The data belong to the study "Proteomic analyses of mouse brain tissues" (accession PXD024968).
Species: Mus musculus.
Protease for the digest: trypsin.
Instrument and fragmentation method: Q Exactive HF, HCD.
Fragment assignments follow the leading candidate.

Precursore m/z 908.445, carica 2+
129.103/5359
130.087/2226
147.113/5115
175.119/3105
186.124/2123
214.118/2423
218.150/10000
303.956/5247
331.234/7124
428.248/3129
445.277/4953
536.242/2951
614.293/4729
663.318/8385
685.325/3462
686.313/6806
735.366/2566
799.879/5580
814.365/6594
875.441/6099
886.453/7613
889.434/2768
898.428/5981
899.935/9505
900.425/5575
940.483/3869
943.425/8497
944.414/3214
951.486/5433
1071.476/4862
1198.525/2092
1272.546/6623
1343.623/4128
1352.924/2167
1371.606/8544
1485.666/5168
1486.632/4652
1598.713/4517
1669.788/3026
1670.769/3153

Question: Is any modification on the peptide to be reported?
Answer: No, none.

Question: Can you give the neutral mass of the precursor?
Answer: Mass (neutral) 1814.875 Da, computed as (m/z − 1.00728) × 2.

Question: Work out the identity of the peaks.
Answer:
  147.113 y1
  218.150 y2
  331.234 y3
  445.277 y4
  614.293 b5
  685.325 b6
  814.365 b7
  943.425 b8
  1071.476 b9
  536.242 b9^2
  1272.546 b11
  1371.606 b12
  686.313 b12^2
  1485.666 b13
  1598.713 b14
  799.879 b14^2
  1669.788 b15
  129.103 y1-18
  130.087 y1-17
  428.248 y4-17
  1343.623 a12
  899.935 precursor-17^2
  186.124 NV-28 internal
  214.118 NV internal

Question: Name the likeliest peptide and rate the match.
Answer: RQAEEAEEQSNVNLAK
Confidence in the match: 0.99